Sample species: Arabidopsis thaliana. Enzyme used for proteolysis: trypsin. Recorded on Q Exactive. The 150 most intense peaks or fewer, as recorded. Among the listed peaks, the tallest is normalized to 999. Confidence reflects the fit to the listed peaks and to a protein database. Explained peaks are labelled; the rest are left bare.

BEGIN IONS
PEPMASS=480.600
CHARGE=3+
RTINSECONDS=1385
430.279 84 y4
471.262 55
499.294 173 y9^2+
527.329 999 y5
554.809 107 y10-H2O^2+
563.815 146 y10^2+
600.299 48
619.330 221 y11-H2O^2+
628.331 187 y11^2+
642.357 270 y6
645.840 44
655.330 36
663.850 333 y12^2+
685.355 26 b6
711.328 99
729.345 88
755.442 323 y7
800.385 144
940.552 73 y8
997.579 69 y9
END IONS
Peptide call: LAEEGK[+57.0215]LDPVVGR
Estimated confidence: 0.90
Chemical formula: C62H106N18O21
Share of listed intensity explained: 85%
Observed mass: 1438.778 Da
Residues whose order the peaks leave open: V10-R13